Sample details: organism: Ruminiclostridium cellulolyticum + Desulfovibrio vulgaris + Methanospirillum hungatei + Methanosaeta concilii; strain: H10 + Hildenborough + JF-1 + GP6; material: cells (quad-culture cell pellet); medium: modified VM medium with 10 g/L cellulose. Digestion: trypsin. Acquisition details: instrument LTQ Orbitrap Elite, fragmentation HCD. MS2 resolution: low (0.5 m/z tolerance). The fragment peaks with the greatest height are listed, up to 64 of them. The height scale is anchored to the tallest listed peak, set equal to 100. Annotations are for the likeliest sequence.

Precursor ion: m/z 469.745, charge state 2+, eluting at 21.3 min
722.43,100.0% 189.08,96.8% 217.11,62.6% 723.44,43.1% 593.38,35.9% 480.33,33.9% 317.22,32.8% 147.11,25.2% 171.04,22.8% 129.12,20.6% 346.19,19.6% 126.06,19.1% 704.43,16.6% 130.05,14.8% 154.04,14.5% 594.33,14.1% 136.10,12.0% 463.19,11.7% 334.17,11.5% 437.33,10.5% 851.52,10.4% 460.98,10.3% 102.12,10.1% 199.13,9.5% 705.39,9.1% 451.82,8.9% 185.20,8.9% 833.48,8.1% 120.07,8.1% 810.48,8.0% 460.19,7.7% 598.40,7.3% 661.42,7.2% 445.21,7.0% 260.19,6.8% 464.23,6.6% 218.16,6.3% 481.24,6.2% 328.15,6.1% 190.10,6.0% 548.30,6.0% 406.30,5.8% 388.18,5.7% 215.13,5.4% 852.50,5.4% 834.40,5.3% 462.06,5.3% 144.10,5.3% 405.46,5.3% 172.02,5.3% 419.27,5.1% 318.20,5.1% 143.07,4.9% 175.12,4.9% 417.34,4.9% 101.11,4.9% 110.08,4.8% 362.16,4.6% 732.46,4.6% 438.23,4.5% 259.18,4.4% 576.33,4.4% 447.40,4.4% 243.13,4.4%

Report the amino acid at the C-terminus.
Lysine [K].

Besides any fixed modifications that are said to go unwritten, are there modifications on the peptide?
No modifications to list.

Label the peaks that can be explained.
* 147.11 = y1 +K
* 260.19 = y2 +I
* 317.22 = y3 +G
* 480.33 = y4 +Y
* 593.38 = y5 +L
* 722.43 = y6 +E
* 851.52 = y7 +E
* 217.11 = b2 +SE
* 346.19 = b3 +E
* 129.12 = y1-H2O
* 243.13 = y2-NH3
* 463.19 = y4-NH3
* 576.33 = y5-NH3
* 704.43 = y6-H2O
* 833.48 = y7-H2O
* 199.13 = b2-H2O
* 328.15 = b3-H2O
* 661.42 = b6-H2O
* 189.08 = a2
* 460.98 = precursor-H2O^2
* 136.10 = imm(Y)
* 481.24 = y4+i
* 594.33 = y5+i
* 723.44 = y6+i
* 852.50 = y7+i

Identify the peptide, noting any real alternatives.
SEELYGIK (confidence 0.99)

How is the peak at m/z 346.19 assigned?
m/z 346.19 represents b3, namely the first 3 residues (SEE), charge 1+.

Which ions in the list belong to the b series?
b2 and b3.